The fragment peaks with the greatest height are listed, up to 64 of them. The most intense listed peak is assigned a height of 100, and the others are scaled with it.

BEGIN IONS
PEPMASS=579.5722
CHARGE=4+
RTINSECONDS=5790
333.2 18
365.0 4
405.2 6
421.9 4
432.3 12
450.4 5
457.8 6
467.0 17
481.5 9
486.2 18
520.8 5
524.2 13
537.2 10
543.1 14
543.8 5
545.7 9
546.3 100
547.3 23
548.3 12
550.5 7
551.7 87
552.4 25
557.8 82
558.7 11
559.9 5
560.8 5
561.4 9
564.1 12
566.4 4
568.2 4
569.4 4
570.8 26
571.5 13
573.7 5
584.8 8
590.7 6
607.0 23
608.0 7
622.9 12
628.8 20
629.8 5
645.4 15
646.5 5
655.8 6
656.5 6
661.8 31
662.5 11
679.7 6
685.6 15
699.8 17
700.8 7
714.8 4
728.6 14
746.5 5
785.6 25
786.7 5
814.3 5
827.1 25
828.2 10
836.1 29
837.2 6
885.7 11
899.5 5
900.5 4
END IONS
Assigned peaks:
| m/z | ion |
|---|---|
| 333.2 | y3 |
| 432.3 | y4 |
| 486.2 | b8(3+) |
| 546.3 | y5 |
| 547.3 | y5 M+1 |
| 552.4 | y10(2+) |
| 557.8 | b10(3+) |
| 607.0 | b6(2+) |
| 645.4 | y6 |
| 646.5 | y6 M+1 |
| 656.5 | a2 |
| 661.8 | b13(3+) |
| 685.6 | b14(3+) |
| 728.6 | b8(2+) |
| 746.5 | y7 |
| 785.6 | b9(2+) |
| 827.1 | b10-H2O(2+) |
| 836.1 | b10(2+) |
| 885.7 | b11(2+) |
Interpretation: [+229.1629]-K[+229.1629]PHYDIWGNTVNVASR
ID confidence: confident
Theoretical neutral mass: 2314.2588 Da
Precursor mass error: +0.4 ppm
Share of listed intensity explained: 52%
Bond coverage: 8 of 15
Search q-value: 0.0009
Stretches of unproven order: K1-I6, W7-G8, S15-R16

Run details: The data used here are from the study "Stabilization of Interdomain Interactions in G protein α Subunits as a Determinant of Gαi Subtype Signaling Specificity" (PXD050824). The specimen is from Homo sapiens. On-bead tryptic digestion of proximity-labeled proteins, TMT 11-plex labeling, high-pH reversed-phase fractionation into eight fractions; nanoLC C18 50 cm, Orbitrap Fusion with multinotch SPS-MS3 quantitation. The protease here was trypsin. The peptide ions were fragmented by CID; the mass spectrometer was Orbitrap Fusion. MS2 resolution: low (0.5 m/z tolerance).